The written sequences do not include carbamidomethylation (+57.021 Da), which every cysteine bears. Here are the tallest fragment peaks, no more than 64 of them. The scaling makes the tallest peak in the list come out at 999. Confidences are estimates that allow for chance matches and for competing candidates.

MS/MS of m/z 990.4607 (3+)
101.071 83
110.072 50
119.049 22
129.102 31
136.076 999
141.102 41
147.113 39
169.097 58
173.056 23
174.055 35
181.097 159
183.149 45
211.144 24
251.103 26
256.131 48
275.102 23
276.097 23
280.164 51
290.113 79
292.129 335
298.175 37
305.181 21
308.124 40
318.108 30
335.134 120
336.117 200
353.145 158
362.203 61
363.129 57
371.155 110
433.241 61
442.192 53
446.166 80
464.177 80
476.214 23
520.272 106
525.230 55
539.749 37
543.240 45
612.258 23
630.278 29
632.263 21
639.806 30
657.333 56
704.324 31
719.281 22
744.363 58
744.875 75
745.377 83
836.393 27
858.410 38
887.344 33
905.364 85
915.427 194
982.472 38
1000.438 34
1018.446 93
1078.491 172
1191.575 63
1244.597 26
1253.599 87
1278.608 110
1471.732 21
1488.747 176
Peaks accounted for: y1 at 147.113, y3 at 305.181, y4 at 362.203, y5 at 433.241, y6 at 520.272, y7 at 657.333, y8 at 744.363, y9 at 858.410, y10 at 915.427, y11 at 1078.491, y11++ at 539.749, y12 at 1191.575, y13 at 1278.608, y13++ at 639.806, y15 at 1488.747, y15++ at 744.875, y19++ at 982.472, y25++ at 1253.599, b2 at 173.056, b3 at 336.117, b4 at 464.177, b6 at 632.263, b9 at 905.364, y1-H2O at 129.102, y25-H2O++ at 1244.597, b3-H2O at 318.108, b4-H2O at 446.166, a3 at 308.124, int PA-CO at 141.102, int PA at 169.097, int LP-CO at 183.149, int LP at 211.144, int PAS at 256.131, int GW[Dioxidation] at 276.097, int PLS-H2O at 280.164, int YQ at 292.129, int PLS at 298.175, int YGN at 335.134, int SGW[Dioxidation] at 363.129, int PASD at 371.155, int PASDA at 442.192, int SGW[Dioxidation]L at 476.214, int PASDAT at 543.240, immonium Q at 101.071, immonium H at 110.072, immonium Y at 136.076, y15++ isotope at 745.377
Rank 1: GDYQPASDATSGW[Dioxidation]LPLSLYGNSHSAGSAK
Probability correct: 0.85
Modified residues: dioxidation on W13 | Calculated monoisotopic mass: 2968.3475 Da | Mass error: +4.3 ppm | Measured neutral mass: 2968.360 Da | Order not fixed by the main ion series: G1-D2, P5-A6, S7-A9, S11-L14, P15-L16, S27-A28

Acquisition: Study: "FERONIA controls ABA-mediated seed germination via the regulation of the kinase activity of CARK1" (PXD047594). Source organism: Arabidopsis thaliana. The study asks how the receptor-like kinase FERONIA controls ABA-mediated seed germination through the cytoplasmic kinase CARK1. The single deposited run is an LC-MS/MS analysis of CARK1 protein pulled down by immunoprecipitation, used to map the residues that FER phosphorylates. Sample conditions: material: immunoprecipitated protein; extract: immunoprecipitation, tryptic digest. The proteins underwent trypsin digestion. Note that the data were acquired on Q Exactive HF with HCD fragmentation.